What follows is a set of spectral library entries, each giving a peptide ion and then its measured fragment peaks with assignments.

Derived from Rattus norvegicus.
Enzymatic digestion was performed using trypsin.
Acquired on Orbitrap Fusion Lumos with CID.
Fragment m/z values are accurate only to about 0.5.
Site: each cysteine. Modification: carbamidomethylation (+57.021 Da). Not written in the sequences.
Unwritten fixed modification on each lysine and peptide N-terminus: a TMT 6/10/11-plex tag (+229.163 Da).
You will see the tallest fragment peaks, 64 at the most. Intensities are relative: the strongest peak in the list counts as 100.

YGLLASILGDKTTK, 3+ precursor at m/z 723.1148
230.2 9
376.2 10 y1
468.4 100 y4++
554.5 24 y6++
563.3 15 b3
578.4 7 y3
611.1 19 y7++
657.5 11
670.3 26
671.4 8
672.2 8
673.8 44
676.4 14 b4
677.5 9
678.7 10
679.4 9
686.9 8
690.0 13
691.0 11
693.7 31
694.7 9
696.3 8
697.3 8
702.3 57
703.3 11
705.2 11
706.3 8
707.5 11
708.6 21
711.2 18 y9++
713.6 11
714.6 19
717.2 19 precursor-H2O+++
746.6 17 y10++
747.4 15
795.2 12
796.2 11
799.5 8
802.9 23 y11++
816.2 10
817.0 9
821.4 9
834.6 14 b6
835.5 9 b6 13C
837.4 13
842.1 38
846.4 23 b12++
859.7 13 y12++
866.8 17
871.3 13
888.2 26
896.7 9 b13++
905.9 10
929.6 9
969.8 32
996.9 10
998.0 13
1005.4 95
1006.2 65
1007.3 51
1060.7 9 b8
1107.7 14 y6
1232.7 28 b10
1233.7 22 b10 13C
Assignment confidence: 99%

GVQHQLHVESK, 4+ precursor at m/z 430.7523
201.1 5
229.1 8
230.1 3
251.2 2
278.8 2
287.5 4
303.7 2
312.2 3
326.2 9 b4++
334.6 15
337.2 8
338.3 2
343.2 3
343.9 17 b7+++
346.1 6
346.8 2
367.8 5
376.2 13 y1
377.0 15 b8+++
386.2 8 b2
390.3 16 b5++
403.0 20 y8+++
410.7 12
414.4 17
420.0 62 b9+++
422.0 20
424.8 5
426.2 3
439.7 3
443.3 4
446.8 9 b6++
448.9 5
462.3 5
463.3 52 y2
464.3 7 y2 13C
471.4 17 y6++
492.6 2
493.3 2
501.3 26
501.9 6
506.8 13
514.3 18 b3
515.4 100 b7++
521.6 6
522.5 3
526.5 20
527.4 3
535.4 17 y7++
550.8 2
556.3 3
564.9 9 b8++
566.2 3
567.0 2
574.2 6
591.3 2
592.3 29 y3
593.3 7 y3 13C
595.0 3
603.8 17 y8++
604.4 6
651.3 2 b4
691.4 4 y4
702.4 2
892.5 4 b6
Assignment confidence: 99%

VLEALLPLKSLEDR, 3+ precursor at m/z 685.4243
376.3 16
536.0 14
571.4 32 b3
572.5 13 b3 13C
582.1 11
590.5 12
594.2 34 y8++
600.6 18
603.3 13
619.4 12 y5
627.5 17
629.4 21
635.8 36
636.6 22
642.4 22 b4
643.3 18
644.6 12
646.7 12
650.5 14 y9++
651.7 11
652.4 11
656.0 54
657.2 12
667.6 20
668.4 14
669.9 16
671.1 12
673.6 90
676.2 26
677.1 22
703.0 25
703.6 80
713.1 11
718.4 11 b9++
727.4 21
736.3 15
742.6 26 y11++
749.7 32
754.4 13
755.5 33 b5
756.4 11 b5 13C
769.5 11
772.1 16
782.4 22
788.3 34
790.6 16
807.3 14 y12++
809.6 12
812.0 13
813.1 16
818.8 18 b11++
863.7 43 y13++
868.5 24 b6
869.5 14 b6 13C
883.4 67 b12++
913.3 14
931.7 13
932.5 12
940.8 100 b13++
941.7 16
949.0 48
949.7 71
950.7 15
1186.7 16 y8
Assignment confidence: 99%